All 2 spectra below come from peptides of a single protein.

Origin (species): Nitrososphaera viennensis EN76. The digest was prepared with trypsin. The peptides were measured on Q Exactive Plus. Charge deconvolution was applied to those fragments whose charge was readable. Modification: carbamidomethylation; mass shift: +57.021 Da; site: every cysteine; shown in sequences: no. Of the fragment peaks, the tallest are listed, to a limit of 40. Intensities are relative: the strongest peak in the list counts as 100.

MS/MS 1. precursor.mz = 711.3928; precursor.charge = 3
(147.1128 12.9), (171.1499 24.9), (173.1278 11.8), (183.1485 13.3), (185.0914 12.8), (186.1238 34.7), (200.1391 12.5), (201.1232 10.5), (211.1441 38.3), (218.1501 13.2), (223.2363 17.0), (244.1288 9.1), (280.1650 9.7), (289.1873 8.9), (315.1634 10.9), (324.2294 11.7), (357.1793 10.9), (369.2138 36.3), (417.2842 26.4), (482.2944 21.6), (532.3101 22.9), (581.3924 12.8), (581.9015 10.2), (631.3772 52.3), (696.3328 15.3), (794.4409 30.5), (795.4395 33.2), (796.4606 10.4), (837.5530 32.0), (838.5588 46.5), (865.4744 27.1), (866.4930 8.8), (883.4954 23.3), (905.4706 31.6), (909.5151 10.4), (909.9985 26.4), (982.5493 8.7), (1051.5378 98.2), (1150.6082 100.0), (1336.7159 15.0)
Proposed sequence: EGKPSIALSVVEQYVDKAAK
Match probability: 0.99
Peak assignments: 147.1128 -> y1 | 185.0914 -> internal-PS | 186.1238 -> internal-GK | 200.1391 -> y2-H2O | 201.1232 -> y2-NH3 | 218.1501 -> y2 | 244.1288 -> internal-DK | 289.1873 -> y3 | 315.1634 -> b3 | 357.1793 -> internal-VEQ | 369.2138 -> internal-PSIA | 417.2842 -> y4 | 482.2944 -> internal-PSIAL | 532.3101 -> y5 | 631.3772 -> y6 | 794.4409 -> y7 | 796.4606 -> b8 | 865.4744 -> b9-H2O | 883.4954 -> b9 | 905.4706 -> y8-NH3 | 909.5151 -> y17 2+ | 982.5493 -> b10 | 1051.5378 -> y9 | 1150.6082 -> y10 | 1336.7159 -> y12

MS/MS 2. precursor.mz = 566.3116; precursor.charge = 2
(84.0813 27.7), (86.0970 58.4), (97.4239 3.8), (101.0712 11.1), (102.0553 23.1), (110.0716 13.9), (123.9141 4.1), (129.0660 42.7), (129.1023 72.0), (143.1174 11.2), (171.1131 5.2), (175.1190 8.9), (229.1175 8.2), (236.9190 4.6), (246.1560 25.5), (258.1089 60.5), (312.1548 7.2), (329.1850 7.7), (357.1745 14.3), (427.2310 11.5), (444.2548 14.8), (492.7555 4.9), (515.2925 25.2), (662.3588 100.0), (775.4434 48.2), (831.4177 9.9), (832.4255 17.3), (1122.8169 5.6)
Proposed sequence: GAEVIFAPTAR
Match probability: 0.99
Peak assignments: 86.0970 -> L/I immonium | 101.0712 -> a2 | 102.0553 -> E immonium | 129.0660 -> b2 | 175.1190 -> y1 | 229.1175 -> internal-EV | 246.1560 -> y2 | 258.1089 -> b3 | 357.1745 -> b4 | 427.2310 -> y4-NH3 | 444.2548 -> y4 | 515.2925 -> y5 | 662.3588 -> y6 | 775.4434 -> y7

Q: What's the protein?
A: Precorrin-2 C20-methyltransferase (cobI, A0A060HRG9).

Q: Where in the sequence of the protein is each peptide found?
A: GAEVIFAPTAR (26-36), EGKPSIALSVVEQYVDKAAK (37-56).

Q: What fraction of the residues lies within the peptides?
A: 31 of its 246 residues (13%).